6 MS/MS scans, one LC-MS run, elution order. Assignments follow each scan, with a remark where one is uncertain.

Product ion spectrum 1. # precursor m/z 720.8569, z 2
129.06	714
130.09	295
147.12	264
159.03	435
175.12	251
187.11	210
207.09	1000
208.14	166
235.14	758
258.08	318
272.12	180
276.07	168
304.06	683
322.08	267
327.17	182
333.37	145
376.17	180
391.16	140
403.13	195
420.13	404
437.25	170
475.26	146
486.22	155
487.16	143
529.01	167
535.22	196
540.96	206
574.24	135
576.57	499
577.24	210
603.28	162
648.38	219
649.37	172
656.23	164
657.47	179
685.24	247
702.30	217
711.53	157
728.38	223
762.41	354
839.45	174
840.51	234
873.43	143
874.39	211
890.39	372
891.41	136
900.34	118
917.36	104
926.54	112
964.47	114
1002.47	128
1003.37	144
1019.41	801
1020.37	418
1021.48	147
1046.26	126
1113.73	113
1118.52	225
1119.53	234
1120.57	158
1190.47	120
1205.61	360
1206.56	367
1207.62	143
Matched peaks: {"y1+": 147.12, "y3+": 333.37, "y4+": 420.13, "y5+": 535.22, "y6+": 648.38, "y7+": 762.41, "y8+": 890.39, "y9+": 1019.41, "y10+": 1118.52, "y11+": 1205.61, "y11++": 603.28, "b2+": 235.14, "b3+": 322.08, "y1-H2O+": 129.06, "y8-NH3+": 873.43, "b3-H2O+": 304.06, "b9-NH3+": 1003.37, "a2+": 207.09, "b4-H2O+ or y4-NH3+": 403.13, "b9-H2O+ or y9-NH3+": 1002.47, "precursor-H2O++": 711.53, "y8+ isotope": 891.41}
Candidate: SFSVEQNLDSSVK at M+1, confident, 99%
Mods: none
Order not fixed by the main ion series: S1-F2, S11-V12

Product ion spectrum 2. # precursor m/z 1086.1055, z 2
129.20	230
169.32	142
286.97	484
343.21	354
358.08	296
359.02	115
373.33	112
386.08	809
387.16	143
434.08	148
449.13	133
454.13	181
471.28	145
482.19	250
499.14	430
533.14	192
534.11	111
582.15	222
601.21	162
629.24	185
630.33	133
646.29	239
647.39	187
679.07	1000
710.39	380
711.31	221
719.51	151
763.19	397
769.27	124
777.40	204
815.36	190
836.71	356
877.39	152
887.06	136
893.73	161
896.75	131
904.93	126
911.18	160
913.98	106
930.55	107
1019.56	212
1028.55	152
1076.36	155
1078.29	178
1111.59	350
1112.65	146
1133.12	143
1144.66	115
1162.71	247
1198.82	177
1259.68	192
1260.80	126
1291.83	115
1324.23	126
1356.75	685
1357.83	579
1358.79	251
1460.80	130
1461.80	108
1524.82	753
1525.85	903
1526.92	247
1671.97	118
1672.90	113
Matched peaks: {"y3+": 343.21, "y7+": 710.39, "y11+": 1162.71, "y12+": 1259.68, "y13+": 1356.75, "y13++": 679.07, "y15+": 1524.82, "y15++": 763.19, "y16+": 1671.97, "y16++": 836.71, "y20++": 1028.55, "b3+": 286.97, "b4+": 386.08, "b5+": 499.14, "b6+": 646.29, "b14+": 1460.80, "y11-H2O+": 1144.66, "b5-NH3+": 482.19, "b6-NH3+": 629.24, "a4+": 358.08, "a5+": 471.28, "precursor-H2O++": 1076.36, "b4+ isotope": 387.16, "y7+ isotope": 711.31, "y12+ isotope": 1260.80, "y13+ isotope": 1357.83, "b14+ isotope": 1461.80, "y16+ isotope": 1672.90}
Candidate: DGNVIFPAPPPNKIPQAAPVK at M+1, confident, 99%
Mods: none
Order not fixed by the main ion series: G2-N3, P7-A8, P11-I14, P15-A18, P19-K21

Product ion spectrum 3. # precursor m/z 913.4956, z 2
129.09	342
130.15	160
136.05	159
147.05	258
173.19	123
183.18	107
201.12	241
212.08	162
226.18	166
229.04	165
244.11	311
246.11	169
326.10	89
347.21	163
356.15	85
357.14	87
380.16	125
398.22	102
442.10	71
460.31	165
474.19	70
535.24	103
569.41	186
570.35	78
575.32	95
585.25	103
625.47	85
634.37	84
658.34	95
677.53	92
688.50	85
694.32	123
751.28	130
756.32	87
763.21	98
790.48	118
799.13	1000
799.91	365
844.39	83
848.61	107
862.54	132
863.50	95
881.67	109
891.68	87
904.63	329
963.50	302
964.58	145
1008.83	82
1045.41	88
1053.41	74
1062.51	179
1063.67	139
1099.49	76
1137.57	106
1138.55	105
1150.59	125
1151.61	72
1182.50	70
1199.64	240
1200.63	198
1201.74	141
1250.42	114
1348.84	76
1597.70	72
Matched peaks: {"y1+": 147.05, "y2+": 246.11, "y3+": 347.21, "y4+": 460.31, "y5+": 575.32, "y6+": 688.50, "y8+": 963.50, "y9+": 1062.51, "y10+": 1199.64, "y14++": 799.13, "y15++": 848.61, "b2+": 229.04, "b3+": 326.10, "b7+": 763.21, "b10+": 1137.57, "b10++": 569.41, "y1-H2O+": 129.09, "y4-H2O+": 442.10, "y10-NH3+": 1182.50, "b8-H2O+": 844.39, "a2+": 201.12, "y8+ isotope": 964.58, "y9+ isotope": 1063.67, "y10+ isotope": 1200.63}
Candidate: EVPNSVHVFQLDITVK at M+1, confident, 98%
Mods: none
Order not fixed by the main ion series: N4-V6, F9-Q10

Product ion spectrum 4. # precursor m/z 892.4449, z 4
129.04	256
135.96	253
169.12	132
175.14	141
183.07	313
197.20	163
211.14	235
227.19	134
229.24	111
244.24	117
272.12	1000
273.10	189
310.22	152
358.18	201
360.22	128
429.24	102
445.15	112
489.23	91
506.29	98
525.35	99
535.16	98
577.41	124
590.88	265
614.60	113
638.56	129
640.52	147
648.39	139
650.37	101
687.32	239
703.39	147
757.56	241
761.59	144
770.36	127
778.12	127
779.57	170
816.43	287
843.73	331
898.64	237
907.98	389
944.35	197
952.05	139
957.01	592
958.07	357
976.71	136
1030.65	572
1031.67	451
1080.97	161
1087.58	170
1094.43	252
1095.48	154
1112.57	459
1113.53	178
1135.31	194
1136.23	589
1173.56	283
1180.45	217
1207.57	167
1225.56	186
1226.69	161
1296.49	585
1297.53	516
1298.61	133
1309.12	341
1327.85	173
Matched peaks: {"y5+": 506.29, "y6+": 577.41, "y7+": 648.39, "y8++": 360.22, "y9+": 816.43, "y10+": 944.35, "y12+": 1180.45, "y12++": 590.88, "y13++": 640.52, "y15++": 779.57, "y16++": 843.73, "y17++": 907.98, "y19++": 1030.65, "y20++": 1087.58, "y21++": 1136.23, "b9+": 1112.57, "b10+": 1225.56, "b11+": 1296.49, "y1-H2O+": 129.04, "y5-NH3+": 489.23, "b4-H2O+": 445.15, "b9-H2O+": 1094.43, "b10-H2O+": 1207.57, "a2+": 175.14, "immonium Y": 135.96, "b9-H2O+ isotope": 1095.48, "b9+ isotope": 1113.53, "b10+ isotope": 1226.69, "b11+ isotope": 1297.53}
Candidate: SDLFFHDYSLAPLFVQEN[Deamidated]YVHVKPAAAGGNMK, tentative, 50%; or SDLFFHDYSLAPLFVQENYVHVKPAAAGGNMK at M+1, doubtful, 35%; or SDLFFHDYSLAPLFVQ[Deamidated]ENYVHVKPAAAGGNMK, doubtful, 10%

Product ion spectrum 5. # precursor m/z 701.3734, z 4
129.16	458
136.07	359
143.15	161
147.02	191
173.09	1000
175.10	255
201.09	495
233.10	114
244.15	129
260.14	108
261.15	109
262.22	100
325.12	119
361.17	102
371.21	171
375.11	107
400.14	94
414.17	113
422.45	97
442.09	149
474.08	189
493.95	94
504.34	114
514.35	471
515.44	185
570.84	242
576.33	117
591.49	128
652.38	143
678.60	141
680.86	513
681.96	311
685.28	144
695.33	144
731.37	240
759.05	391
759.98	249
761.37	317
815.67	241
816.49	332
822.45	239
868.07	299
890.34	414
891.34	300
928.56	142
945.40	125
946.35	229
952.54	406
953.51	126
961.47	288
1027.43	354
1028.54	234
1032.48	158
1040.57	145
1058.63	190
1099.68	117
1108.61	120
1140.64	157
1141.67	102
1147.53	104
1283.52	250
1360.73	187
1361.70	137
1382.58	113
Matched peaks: {"y1+": 175.10, "y4+": 504.34, "y7+": 761.37, "y8+": 890.34, "y9+": 1027.43, "y9++": 514.35, "y10+": 1140.64, "y10++": 570.84, "y11++": 652.38, "y12+": 1360.73, "y12++": 680.86, "y14++": 759.05, "y24+++": 868.07, "b2+": 201.09, "b5+": 474.08, "b9+": 945.40, "b10+": 1058.63, "y3-NH3+": 400.14, "b16-H2O++": 822.45, "a2+": 173.09, "b10-H2O+ or b20-H2O++": 1040.57, "immonium Y": 136.07, "y8+ isotope": 891.34, "y9+ isotope": 1028.54, "y10+ isotope": 1141.67, "y12+ isotope": 1361.70}
Candidate: LSDGTLKETLLNGVGYLHEGLSSLER at M+1, fairly confident, 90%; or LSDGTLKETLLN[Deamidated]GVGYLHEGLSSLER, doubtful, 10%
The extra dalton could be deamidation or an isotope peak.
Mods: none
Order not fixed by the main ion series: L1-S2, D3-T5, L6-T9, L11-N12, G13-V14, G20-S22, S23-E25

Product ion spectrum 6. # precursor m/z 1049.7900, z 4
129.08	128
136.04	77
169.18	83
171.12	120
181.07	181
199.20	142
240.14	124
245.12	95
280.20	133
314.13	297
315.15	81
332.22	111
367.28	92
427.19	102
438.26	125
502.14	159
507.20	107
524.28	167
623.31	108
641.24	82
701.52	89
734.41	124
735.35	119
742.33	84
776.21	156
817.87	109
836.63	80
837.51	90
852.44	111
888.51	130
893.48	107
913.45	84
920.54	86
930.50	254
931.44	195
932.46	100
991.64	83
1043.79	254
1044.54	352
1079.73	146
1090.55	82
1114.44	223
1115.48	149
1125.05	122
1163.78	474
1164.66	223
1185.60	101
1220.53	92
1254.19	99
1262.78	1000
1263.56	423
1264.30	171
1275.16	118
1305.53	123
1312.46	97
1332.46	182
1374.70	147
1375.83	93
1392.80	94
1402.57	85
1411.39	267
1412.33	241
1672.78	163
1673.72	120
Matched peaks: {"y4+": 502.14, "y7+": 888.51, "y9+": 1114.44, "y10+": 1185.60, "y15+": 1672.78, "y20++": 1079.73, "y22++": 1163.78, "y22+++": 776.21, "y24++": 1262.78, "y27++": 1411.39, "b3+": 314.13, "b5+": 524.28, "b7+": 734.41, "b9+": 930.50, "b13+": 1374.70, "y1-H2O+": 129.08, "y6-NH3+": 742.33, "b5-NH3+": 507.20, "b9-NH3+": 913.45, "y25++ or y38-H2O+++": 1312.46, "y9+ isotope": 1115.48, "b13+ isotope": 1375.83, "y15+ isotope": 1673.72}
Candidate: QNAPIPLPVPFSLPTVPTPAAPTSEPSTTTAPEEEKPEEK at M+1, fairly confident, 85%
Mods: none
Order not fixed by the main ion series: Q1-A3, P4-I5, P6-L7, P8-V9, P10-L13, P14-V16, P17-T18, P19-A20, A21-E25, P26-T30, P32-E33, E34-K36, P37-K40

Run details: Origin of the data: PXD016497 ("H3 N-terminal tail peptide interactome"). The biological material was derived from Xenopus laevis. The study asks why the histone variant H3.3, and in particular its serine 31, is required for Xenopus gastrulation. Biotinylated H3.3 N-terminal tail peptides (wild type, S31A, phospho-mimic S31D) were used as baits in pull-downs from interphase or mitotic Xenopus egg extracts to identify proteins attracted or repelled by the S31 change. The sample: material: egg extract; extract: biotinylated H3.3 N-terminal tail peptide pull-down, streptavidin beads. The peptides come from proteins digested with trypsin. Acquisition details: instrument Orbitrap Fusion, fragmentation HCD. MS2 resolution: low (0.5 m/z tolerance).